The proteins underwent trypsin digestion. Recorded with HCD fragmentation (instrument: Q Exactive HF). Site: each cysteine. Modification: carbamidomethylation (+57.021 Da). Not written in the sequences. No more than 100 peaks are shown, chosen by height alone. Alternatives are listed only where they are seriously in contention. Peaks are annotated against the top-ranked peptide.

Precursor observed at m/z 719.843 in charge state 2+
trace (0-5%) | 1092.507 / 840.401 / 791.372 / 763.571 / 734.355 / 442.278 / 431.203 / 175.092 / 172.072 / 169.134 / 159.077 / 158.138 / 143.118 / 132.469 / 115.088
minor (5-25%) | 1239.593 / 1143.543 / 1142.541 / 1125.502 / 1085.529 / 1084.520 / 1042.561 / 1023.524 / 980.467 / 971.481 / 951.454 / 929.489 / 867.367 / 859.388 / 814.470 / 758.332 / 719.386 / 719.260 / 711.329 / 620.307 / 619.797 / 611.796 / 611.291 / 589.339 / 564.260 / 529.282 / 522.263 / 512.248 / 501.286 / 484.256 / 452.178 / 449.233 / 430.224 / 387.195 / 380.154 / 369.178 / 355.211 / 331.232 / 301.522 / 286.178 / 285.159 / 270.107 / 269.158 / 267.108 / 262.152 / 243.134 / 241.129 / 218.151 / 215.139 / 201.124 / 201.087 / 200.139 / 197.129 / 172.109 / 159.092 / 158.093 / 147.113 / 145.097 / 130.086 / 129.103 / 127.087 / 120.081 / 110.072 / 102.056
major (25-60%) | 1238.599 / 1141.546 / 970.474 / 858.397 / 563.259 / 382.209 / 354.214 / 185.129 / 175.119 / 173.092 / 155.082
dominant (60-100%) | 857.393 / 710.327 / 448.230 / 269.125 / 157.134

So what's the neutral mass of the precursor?
In daltons, 1437.671, from (m/z − 1.00728) × 2.

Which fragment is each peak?
269.13 int PGN
857.39 y6
448.23 y3
710.33 y5
155.08 int PG
858.40 y6 13C
1141.55 y9
173.09 a2
1238.60 y10
970.47 y7
175.12 y1
563.26 y4
382.21 int PGNL
1142.54 y9 13C
102.06 imm. E
711.33 y5 13C
1239.59 y10 13C
127.09 int PG-CO
1084.52 y8
619.80 y10²⁺
201.09 b2
971.48 y7 13C
262.15 y2
611.29 y10-NH3²⁺
120.08 imm. F
1085.53 y8 13C
449.23 y3 13C
159.09 imm. W
158.09 y1-NH3
564.26 y4 13C
430.22 y3-H2O
452.18 b5-NH3
1143.54 y9 13C2
285.16 int GNL
611.80 y10-NH3²⁺ 13C
529.28 int PGNLF
172.07 int GN
431.20 y3-NH3

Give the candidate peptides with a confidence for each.
AEPGNLFFDWSR 0.99

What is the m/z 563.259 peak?
You are looking at y4 at m/z 563.259, which corresponds to the last 4 residues (DWSR), charge 1+.

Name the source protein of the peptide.
Antibiotic biosynthesis monooxygenase (OGH68_30315, A0ABY6IEA3), residues 31 to 42.

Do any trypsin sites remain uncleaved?
Missed sites: 0.

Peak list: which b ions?
b2.